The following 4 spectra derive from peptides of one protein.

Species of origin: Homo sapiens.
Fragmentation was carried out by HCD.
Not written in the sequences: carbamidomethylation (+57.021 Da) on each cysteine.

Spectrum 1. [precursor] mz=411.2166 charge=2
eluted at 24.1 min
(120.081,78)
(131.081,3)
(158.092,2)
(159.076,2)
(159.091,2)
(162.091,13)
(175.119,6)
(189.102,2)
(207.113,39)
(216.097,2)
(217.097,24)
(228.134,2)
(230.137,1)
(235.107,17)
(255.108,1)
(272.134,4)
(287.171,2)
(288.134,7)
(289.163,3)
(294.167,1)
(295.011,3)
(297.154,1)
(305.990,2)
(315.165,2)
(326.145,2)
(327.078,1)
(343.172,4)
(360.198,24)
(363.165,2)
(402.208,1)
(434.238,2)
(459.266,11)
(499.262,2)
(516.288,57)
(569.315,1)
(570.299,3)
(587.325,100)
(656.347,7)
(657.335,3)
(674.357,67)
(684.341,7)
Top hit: FSAGVANR
Certainty: 99%
Matched peaks:
- y6, 587.325
- imm(F), 120.081
- y7, 674.357
- y5, 516.288
- a2, 207.113
- y3, 360.198
- b2-H2O, 217.097
- b2, 235.107
- y4, 459.266
- b3-H2O, 288.134
- y7-H2O, 656.347
- y1, 175.119
- y2-NH3, 272.134
- y3-NH3, 343.172
- y6-NH3, 570.299
- internal-SA-CO, 131.081
- y7-NH3, 657.335
- y2, 289.163
- internal-SA, 159.076
- b4, 363.165
- y5-NH3, 499.262
- internal-SAG, 216.097
- internal-AGV, 228.134
- internal-SAGV, 315.165
- y1-NH3, 158.092
- y4++, 230.137
- p-H2O++, 402.208
- y6++, 294.167

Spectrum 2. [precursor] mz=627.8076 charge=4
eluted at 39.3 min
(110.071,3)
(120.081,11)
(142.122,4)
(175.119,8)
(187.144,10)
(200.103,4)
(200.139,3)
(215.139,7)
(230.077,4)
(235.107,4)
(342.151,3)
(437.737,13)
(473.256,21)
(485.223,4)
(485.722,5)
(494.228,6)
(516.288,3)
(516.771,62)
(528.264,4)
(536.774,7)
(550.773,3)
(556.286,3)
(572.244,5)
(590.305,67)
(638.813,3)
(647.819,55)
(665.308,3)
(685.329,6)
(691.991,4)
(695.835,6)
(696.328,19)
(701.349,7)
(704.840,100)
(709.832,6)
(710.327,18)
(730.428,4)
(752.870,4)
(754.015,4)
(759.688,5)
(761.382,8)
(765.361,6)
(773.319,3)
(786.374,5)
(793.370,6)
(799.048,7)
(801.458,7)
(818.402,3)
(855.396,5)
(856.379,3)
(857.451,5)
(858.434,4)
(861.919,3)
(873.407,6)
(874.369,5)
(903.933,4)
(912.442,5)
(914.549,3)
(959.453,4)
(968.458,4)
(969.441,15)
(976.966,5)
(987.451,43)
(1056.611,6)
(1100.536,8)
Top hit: LTGFHETSNINDFSAGVANRSASI
Certainty: 99%
Matched peaks:
- y14++, 704.840
- y12++, 590.305
- y11++, 516.771
- y13++, 647.819
- b9, 987.451
- y10++, 473.256
- y14-NH3++, 696.328
- b9-H2O, 969.441
- y9++, 437.737
- imm(F), 120.081
- a2, 187.144
- y15++, 761.382
- b10, 1100.536
- b2, 215.139
- y23+++, 799.048
- y7-NH3, 701.349
- y22+++, 765.361
- b6, 685.329
- b8, 873.407
- y14-H2O++, 695.835
- b9++, 494.228
- y9-NH3, 857.451
- b7, 786.374
- y19++, 976.966
- b8-H2O, 855.396
- y18++, 912.442
- b9-NH3++, 485.722
- b9-H2O++, 485.223
- a9, 959.453
- internal-ND, 230.077
- y19-NH3++, 968.458
- y18-NH3++, 903.933
- internal-FS, 235.107
- y15-NH3++, 752.870
- b10++, 550.773
- b5, 556.286
- imm(H), 110.071
- y16++, 818.402
- y17++, 861.919
- y13-H2O++, 638.813
- b12++, 665.308

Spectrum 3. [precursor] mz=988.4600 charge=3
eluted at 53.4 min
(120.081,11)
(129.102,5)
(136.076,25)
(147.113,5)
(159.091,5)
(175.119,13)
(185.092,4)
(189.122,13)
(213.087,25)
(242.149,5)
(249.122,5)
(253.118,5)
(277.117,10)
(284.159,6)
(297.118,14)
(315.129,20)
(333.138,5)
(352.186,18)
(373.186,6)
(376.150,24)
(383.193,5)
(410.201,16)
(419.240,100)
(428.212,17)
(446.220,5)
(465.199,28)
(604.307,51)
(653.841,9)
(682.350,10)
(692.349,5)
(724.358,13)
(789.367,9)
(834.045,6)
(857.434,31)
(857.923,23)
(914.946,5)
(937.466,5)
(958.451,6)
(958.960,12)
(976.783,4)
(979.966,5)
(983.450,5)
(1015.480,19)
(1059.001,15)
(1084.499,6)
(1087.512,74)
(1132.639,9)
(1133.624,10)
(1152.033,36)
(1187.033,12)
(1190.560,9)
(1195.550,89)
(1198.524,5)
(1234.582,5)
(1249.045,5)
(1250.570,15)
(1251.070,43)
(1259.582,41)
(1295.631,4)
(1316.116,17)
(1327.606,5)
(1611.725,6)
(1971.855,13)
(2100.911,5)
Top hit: GSSTLQSEGSNSDMYLVPAAMFRDPFR
Certainty: 99%
Matched peaks:
- y3, 419.240
- y21++, 1195.550
- y19++, 1087.512
- y10++, 604.307
- y22-NH3++, 1251.070
- y22++, 1259.582
- y20++, 1152.033
- y14++, 857.434
- imm(Y), 136.076
- internal-DP, 213.087
- b4-H2O, 315.129
- y17++, 1015.480
- y23++, 1316.116
- b5-H2O, 428.212
- y18++, 1059.001
- y22-H2O++, 1250.570
- y1, 175.119
- y21-NH3++, 1187.033
- imm(F), 120.081
- y11++, 653.841
- b4, 333.138
- y15++, 914.946
- b5, 446.220
- internal-LQ, 242.149
- internal-DP-CO, 185.092

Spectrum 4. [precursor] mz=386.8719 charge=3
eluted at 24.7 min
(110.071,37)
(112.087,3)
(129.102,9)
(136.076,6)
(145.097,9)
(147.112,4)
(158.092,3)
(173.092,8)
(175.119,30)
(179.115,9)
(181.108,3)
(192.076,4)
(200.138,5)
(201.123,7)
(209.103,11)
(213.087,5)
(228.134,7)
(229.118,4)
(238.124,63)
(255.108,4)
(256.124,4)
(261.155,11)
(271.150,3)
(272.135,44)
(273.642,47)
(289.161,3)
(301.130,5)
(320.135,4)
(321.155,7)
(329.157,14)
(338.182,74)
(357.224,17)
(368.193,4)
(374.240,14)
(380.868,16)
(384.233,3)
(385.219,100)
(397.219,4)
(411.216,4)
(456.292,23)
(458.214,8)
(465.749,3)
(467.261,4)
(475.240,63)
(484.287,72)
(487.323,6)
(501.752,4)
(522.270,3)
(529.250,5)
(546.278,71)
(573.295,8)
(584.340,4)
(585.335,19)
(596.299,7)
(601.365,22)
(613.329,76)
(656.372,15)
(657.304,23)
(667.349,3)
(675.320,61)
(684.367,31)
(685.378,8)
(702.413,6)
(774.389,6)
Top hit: RDIVEAHYR
Certainty: 99%
Matched peaks:
- b3, 385.219
- b5, 613.329
- y2, 338.182
- b4, 484.287
- y4, 546.278
- y3, 475.240
- y3++, 238.124
- y5, 675.320
- y4++, 273.642
- b2, 272.135
- imm(H), 110.071
- b6, 684.367
- y1, 175.119
- y5-H2O, 657.304
- a4, 456.292
- a5, 585.335
- a3, 357.224
- p-H2O+++, 380.868
- a6, 656.372
- y5-H2O++, 329.157
- internal-AH, 209.103
- y3-NH3, 458.214
- y2-NH3, 321.155
- internal-DI-CO, 201.123
- b5-NH3, 596.299
- imm(Y), 136.076
- y6, 774.389
- internal-HY, 301.130
- y4-NH3, 529.250
- b2-NH3, 255.108
- b4-NH3, 467.261
- b7++, 411.216
- b3-NH3, 368.193
- internal-DI, 229.118
- y8++, 501.752
- y1-NH3, 158.092
- imm(R-NH3), 112.087
- internal-AH-CO, 181.108
Probable second peptide in the scan: ATNILNK/2 at m/z 387.23, with y1 147.112, b2 173.092, y2 261.155, y3 374.240, y4 487.323, y5 601.365, y6 702.413

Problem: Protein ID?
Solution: Glutamine synthetase (GLUL, P15104).

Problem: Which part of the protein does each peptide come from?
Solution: GSSTLQSEGSNSDMYLVPAAMFRDPFR (64-90), RDIVEAHYR (173-181), LTGFHETSNINDFSAGVANRSASI (300-323), FSAGVANR (312-319).

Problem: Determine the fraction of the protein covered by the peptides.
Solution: 60 of 373 amino acid residues (16%).